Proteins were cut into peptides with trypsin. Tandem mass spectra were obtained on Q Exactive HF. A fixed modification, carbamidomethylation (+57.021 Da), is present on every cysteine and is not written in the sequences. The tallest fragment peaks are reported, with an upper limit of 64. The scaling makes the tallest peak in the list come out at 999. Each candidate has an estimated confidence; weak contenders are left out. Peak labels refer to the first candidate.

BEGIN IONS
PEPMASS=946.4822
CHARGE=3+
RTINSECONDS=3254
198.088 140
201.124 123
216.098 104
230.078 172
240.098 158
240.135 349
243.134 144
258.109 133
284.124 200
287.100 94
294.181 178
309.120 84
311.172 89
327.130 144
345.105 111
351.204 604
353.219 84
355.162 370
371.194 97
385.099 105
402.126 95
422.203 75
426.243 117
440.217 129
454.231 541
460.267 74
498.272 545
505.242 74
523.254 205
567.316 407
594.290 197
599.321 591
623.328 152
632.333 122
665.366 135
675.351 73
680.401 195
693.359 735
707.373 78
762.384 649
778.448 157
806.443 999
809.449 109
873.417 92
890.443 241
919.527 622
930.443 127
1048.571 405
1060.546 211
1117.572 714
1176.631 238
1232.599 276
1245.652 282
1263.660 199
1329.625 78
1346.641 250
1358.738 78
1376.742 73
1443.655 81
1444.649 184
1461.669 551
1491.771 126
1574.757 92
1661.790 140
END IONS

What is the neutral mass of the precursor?
Evaluating 3 × (m/z − 1.00728) gives 2836.425 Da.

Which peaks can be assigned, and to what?
806.443 [b(8)], 693.359 [b(7)], 1117.572 [y(10)], 762.384 [y(6)], 919.527 [b(9)], 351.204 [y(3)], 599.321 [y(5)], 1461.669 [y(13)], 498.272 [y(4)], 454.231 [internal-PGEAV], 567.316 [internal-PGEAVI], 1048.571 [b(10)], 355.162 [internal-PGEA], 240.135 [b(2)], 1245.652 [b(12)-H2O], 1232.599 [y(11)], 1346.641 [y(12)], 890.443 [y(7)], 1176.631 [b(11)], 1060.546 [y(9)], 523.254 [b(5)], 284.124 [internal-PGE], 1263.660 [b(12)], 594.290 [b(6)], 1444.649 [y(13)-NH3], 294.181 [y(2)], 230.078 [internal-DN], 240.098 [internal-EQ-H2O], 778.448 [a(8)], 623.328 [b(12)-H2O(2+)], 243.134 [internal-LE], 1661.790 [y(15)], 198.088 [internal-QS-H2O], 665.366 [a(7)], 258.109 [internal-EQ], 930.443 [y(8)-NH3], 1491.771 [b(14)], 201.124 [internal-SI], 632.333 [b(12)(2+)], 345.105 [internal-DND], 216.098 [internal-QS], 371.194 [internal-LEQ], 402.126 [internal-DNDG], 287.100 [internal-NDG], 1574.757 [y(14)], 873.417 [y(7)-NH3], 1443.655 [y(13)-H2O], 1329.625 [y(12)-NH3], 1358.738 [b(13)-H2O], 460.267 [b(9)(2+)], 505.242 [b(5)-H2O], 1376.742 [b(13)], 675.351 [b(7)-H2O]

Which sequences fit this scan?
1. [Gln->pyro-Glu]-QKPGEAVILEQSIDNDGLGQYTFGFK - 99%

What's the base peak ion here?
For m/z 806.443, the assignment is b(8): the first 8 residues (QKPGEAVI), charge 1+.